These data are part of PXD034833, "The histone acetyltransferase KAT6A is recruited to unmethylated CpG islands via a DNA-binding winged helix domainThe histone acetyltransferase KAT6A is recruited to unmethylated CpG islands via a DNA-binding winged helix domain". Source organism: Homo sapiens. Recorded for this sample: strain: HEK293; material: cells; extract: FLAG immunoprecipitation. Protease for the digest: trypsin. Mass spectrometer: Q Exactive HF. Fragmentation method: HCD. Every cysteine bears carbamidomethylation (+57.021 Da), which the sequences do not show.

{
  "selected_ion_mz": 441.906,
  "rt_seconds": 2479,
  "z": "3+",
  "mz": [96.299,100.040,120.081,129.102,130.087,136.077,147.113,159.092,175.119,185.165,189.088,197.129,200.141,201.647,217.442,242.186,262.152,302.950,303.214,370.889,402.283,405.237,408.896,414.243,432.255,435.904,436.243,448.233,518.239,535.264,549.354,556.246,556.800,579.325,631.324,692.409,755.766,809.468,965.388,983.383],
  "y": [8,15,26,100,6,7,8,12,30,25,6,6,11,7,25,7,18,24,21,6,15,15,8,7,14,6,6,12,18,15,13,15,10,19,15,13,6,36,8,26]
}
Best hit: (ac)-GDTAKPYFVKR
How sure: fairly high
Other possibilities: GDTAK(ac)PYFVKR, very low
Modifications: acetylation on the N-terminus; Formula: C61H94N16O17; Calculated monoisotopic mass: 1322.6983 Da; Protein: Terminal uridylyltransferase 7 (TUT7, Q5VYS8); Location: 2-12; Neutral mass: 1322.696 Da
Peak annotations (first sequence):
100.04,b1+
120.08,immonium F
136.08,immonium Y
175.12,y1+
201.65,y3++
303.21,y2+
402.28,y3+
405.24,y6++
408.90,y10+++
435.90,precursor-H2O+++
436.24,precursor-H2O+++ 13C
549.35,y4+
809.47,y6+